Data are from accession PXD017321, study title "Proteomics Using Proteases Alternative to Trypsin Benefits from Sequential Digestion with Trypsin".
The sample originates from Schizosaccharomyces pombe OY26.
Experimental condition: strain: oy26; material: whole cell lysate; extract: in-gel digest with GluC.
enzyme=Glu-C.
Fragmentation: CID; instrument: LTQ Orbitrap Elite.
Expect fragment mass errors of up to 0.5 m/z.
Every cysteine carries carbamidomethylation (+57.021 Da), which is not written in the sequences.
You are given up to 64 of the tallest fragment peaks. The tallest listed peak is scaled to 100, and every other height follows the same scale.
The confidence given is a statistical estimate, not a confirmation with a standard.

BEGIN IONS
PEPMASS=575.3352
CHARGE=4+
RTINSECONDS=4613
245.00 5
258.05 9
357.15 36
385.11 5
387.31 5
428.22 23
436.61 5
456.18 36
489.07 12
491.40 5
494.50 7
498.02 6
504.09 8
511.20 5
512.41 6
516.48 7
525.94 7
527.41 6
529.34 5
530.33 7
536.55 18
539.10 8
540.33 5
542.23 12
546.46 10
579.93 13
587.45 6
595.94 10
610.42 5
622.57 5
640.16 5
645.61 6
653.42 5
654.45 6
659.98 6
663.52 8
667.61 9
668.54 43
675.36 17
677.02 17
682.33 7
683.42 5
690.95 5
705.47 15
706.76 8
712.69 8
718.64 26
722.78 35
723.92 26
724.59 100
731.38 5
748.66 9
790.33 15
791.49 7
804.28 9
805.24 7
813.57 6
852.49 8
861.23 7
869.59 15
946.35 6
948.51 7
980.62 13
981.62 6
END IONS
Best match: KGIARLVIEKPFGVDLKSAQE - almost certain
Error: +0.4 ppm
Share of listed intensity explained: 33%
Backbone bonds with an ion: 8 of 20
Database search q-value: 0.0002
Neutral mass: 2297.312 Da
Order not shown by the fragments: K1-I3, A4-I8, P11-F12, G13-V14, K17-E21
Peak labels: 675.36: y6 | 790.33: y7 | 946.35: y9 | 595.94: y11 2+ | 659.98: y12 2+ | 724.59: y13 2+ | 667.61: y18 3+ | 980.62: b9 | 677.02: b12 2+ | 542.23: b15 3+ | 579.93: b16 3+ | 258.05: y2-H2O | 705.47: b13 2+ or y19 3+ | 791.49: y7 isotope | 981.62: b9 isotope